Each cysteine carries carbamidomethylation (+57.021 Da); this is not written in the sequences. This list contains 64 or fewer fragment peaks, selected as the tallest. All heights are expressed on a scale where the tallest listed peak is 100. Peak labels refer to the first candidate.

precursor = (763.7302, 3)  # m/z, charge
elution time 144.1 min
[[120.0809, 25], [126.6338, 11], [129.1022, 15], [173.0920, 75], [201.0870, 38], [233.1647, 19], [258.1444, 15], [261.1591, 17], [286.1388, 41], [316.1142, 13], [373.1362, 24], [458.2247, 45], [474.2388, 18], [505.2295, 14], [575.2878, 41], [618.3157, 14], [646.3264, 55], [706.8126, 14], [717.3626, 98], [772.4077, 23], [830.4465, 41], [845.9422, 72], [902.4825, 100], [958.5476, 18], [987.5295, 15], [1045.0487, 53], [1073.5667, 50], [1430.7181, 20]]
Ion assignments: 474.2388 y4; 575.2878 y5; 646.3264 y6; 717.3626 y7; 830.4465 y8; 958.5476 y9; 1073.5667 y10; 1430.7181 y13; 772.4077 y14++; 845.9422 y15++; 902.4825 y16++; 987.5295 y18++; 1045.0487 y19++; 201.0870 b2; 316.1142 b3; 373.1362 b4; 173.0920 a2; 233.1647 int. IF-CO; 261.1591 int. IF; 286.1388 int. N(+0.98)GI; 505.2295 int. FIDE; 120.0809 immonium F
Peptide matches:
1) AEN(+0.98)GIIFIDEIDKIAATGNQR (very strong)
Mods: deamidation on N3 | Chemical formula: C99H161N27O35 | Calculated mass: 2288.1648 Da | Precursor error: +1.7 ppm | Share of listed intensity explained: 88% | From protein: Heat shock protein HslVU, ATPase subunit HslU (hslU, B9L5M3) | Observed mass: 2288.169 Da

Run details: Organism of origin: Nautilia sp. PV-1. The sample: strain: PV-1; material: cells; genome: NZ_CP026530. Peptides were generated by digestion with trypsin. The experiment used Q Exactive HF as its mass spectrometer.